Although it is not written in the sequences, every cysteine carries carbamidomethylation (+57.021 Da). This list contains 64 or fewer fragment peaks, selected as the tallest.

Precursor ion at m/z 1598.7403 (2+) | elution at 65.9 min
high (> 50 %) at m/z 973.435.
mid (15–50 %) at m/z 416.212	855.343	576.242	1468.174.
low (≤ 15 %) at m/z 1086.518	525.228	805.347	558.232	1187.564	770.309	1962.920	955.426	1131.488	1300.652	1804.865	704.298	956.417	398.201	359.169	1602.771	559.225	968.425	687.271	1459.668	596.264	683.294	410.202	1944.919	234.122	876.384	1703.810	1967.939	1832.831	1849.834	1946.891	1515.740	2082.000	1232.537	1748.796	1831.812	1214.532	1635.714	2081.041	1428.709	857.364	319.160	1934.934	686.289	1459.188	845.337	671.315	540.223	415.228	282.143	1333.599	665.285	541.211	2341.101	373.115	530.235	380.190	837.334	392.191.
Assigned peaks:
973.44	y9
416.21	y4
576.24	y5
1468.17	y28++
1086.52	y10
525.23	int. PPSQD
805.35	y7
558.23	y5-H2O
1187.56	y11
955.43	y9-H2O
1300.65	y12
1804.87	y17
704.30	y6
956.42	y9-NH3
398.20	y4-H2O
359.17	b3
1602.77	y15
687.27	y6-NH3
1459.67	y28-NH3++
596.26	int. PPSQDA
410.20	int. PPSQ
234.12	a2
876.38	y8
1703.81	y16
1967.94	y18
1515.74	y14
1428.71	y13
319.16	y3
686.29	y6-H2O
671.32	b6
282.14	int. PPS
373.12	int. CPD
Peptide call: NFPPSQDASGDLYTTSSQLTLPATQCPDGK
P(correct): 99%
Calculated mass: 3195.4666 Da
Explained intensity: 73%
Cleavages seen: 19 of 29
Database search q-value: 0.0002
Precursor neutral mass: 3195.466 Da

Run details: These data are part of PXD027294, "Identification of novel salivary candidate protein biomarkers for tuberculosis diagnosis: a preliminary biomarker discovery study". Organism of origin: Homo sapiens. For digestion, trypsin was used. Acquisition: HCD on Q Exactive.